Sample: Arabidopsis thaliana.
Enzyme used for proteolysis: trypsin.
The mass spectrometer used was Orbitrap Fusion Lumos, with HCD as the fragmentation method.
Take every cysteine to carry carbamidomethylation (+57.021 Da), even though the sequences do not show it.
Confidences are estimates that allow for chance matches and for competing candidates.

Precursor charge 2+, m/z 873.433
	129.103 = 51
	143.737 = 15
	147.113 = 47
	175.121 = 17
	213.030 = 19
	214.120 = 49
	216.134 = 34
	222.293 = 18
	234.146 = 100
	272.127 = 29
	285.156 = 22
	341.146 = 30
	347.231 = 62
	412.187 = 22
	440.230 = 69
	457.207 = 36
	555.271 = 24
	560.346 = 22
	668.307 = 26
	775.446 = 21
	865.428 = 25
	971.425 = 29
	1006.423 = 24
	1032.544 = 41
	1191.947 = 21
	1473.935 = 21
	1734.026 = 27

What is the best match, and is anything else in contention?
GDVNAEKEQTNNVLSK, confident, 99%

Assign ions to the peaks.
m/z 147.113: y1
m/z 234.146: y2
m/z 347.231: y3
m/z 560.346: y5
m/z 775.446: y7
m/z 1032.544: y9
m/z 272.127: b3
m/z 457.207: b5
m/z 129.103: y1-H2O
m/z 216.134: y2-H2O
m/z 214.120: int VN
m/z 285.156: int VNA

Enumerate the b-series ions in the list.
b3 and b5.

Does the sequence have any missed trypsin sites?
No cut occurred after K7, so the count is 1.

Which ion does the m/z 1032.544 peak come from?
The signal at m/z 1032.544 is annotated y9: the last 9 residues (EQTNNVLSK), charge 1+.

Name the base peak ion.
At m/z 234.146: y2, corresponding to the last 2 residues (SK), charge 1+.